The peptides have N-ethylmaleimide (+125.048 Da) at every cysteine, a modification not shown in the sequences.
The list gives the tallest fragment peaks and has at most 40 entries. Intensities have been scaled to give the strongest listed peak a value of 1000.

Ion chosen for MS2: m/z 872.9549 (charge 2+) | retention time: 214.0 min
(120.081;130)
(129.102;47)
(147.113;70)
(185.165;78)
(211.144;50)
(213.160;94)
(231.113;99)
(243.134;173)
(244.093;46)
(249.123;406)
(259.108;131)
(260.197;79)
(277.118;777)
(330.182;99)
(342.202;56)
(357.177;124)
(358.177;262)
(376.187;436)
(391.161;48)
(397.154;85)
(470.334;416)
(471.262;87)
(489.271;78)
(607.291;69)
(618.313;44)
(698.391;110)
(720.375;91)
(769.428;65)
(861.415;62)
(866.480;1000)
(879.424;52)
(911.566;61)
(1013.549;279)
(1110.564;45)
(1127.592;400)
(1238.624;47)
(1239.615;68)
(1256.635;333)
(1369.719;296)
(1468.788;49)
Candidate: EFVLENFPACPLLK [very high]
Modified residues: only the fixed ones
Formula: C83H125N17O22S
Theoretical neutral mass: 1743.8906 Da
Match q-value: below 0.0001
Measured neutral mass: 1743.895 Da
Peak annotations: 147.113: y1, 260.197: y2, 470.334: y4, 698.391: y5, 769.428: y6, 866.480: y7, 1013.549: y8, 1127.592: y9, 1256.635: y10, 1369.719: y11, 1468.788: y12, 277.118: b2, 376.187: b3, 489.271: b4, 618.313: b5, 879.424: b7, 129.102: y1-H2O, 1110.564: y9-NH3, 1238.624: y10-H2O, 1239.615: y10-NH3, 259.108: b2-H2O, 358.177: b3-H2O, 471.262: b4-H2O, 861.415: b7-H2O, 249.123: a2, 185.165: internal VL-CO, 211.144: internal PL, 213.160: internal VL, 243.134: internal LE, 244.093: internal EN, 342.202: internal VLE, 357.177: internal LEN, 391.161: internal ENF, 397.154: internal PAC, 607.291: internal PACPL, 720.375: internal PACPLL, 120.081: imm(F)

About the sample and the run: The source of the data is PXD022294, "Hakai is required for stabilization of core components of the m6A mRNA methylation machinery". Derived from Drosophila melanogaster. Sample details: strain: S2R+; material: cells; genotype: control knockdown (lacZ dsRNA). Digest: trypsin. Mass spectrometer: Q Exactive Plus. Fragmentation method: HCD.